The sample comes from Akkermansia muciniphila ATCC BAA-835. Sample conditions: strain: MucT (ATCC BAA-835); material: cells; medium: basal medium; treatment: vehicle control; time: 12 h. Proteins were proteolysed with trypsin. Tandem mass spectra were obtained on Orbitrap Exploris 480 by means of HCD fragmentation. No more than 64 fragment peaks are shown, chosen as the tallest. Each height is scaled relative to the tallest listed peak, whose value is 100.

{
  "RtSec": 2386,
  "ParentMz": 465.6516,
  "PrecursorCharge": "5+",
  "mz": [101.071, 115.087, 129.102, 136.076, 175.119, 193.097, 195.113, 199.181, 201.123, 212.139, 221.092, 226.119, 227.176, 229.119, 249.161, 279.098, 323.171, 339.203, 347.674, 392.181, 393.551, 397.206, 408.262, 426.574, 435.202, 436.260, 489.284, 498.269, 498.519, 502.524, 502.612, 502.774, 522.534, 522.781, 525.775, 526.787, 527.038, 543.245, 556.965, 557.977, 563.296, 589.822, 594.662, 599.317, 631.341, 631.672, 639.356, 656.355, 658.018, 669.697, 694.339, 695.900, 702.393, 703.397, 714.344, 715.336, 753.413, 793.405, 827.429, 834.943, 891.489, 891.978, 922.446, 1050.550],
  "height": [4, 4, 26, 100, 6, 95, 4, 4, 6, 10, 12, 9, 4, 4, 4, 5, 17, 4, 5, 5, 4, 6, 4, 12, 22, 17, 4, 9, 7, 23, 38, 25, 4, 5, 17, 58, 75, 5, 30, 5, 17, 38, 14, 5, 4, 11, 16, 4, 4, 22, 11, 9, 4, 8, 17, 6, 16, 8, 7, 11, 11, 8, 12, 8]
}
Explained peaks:
ion	m/z
immonium Y	136.08
a2	193.10
y12+++	502.61
y9++	589.82
y13+++	556.97
y3	435.20
y16+++	669.70
internal-PPQ	323.17
internal-PPQLYD	714.34
y4	563.30
y8++	525.78
y10++	639.36
y12++	753.41
y14+++	594.66
b2	221.09
y7	922.45
y10+++	426.57
y5	694.34
y14++	891.49
y13++	834.94
internal-PQ	226.12
y11++	695.90
y8	1050.55
y6	793.41
y1	175.12
internal-DL-CO	201.12
y6++	397.21
internal-LYD	392.18
internal-YD	279.10
internal-PPQLY	599.32
y5++	347.67
internal-PP	195.11
y9+++	393.55
immonium Q	101.07
internal-DL	229.12
internal-PQL	339.20
Plausible peptides:
* GYPPQLYDLVKKEVMKMER: 0.99
Monoisotopic mass: 2323.2068 Da
Backbone bonds with an ion: 15 of 18
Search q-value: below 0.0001
Observed mass: 2323.222 Da
Residues the ladder does not order: G1-Y2, P4-Q5, M17-E18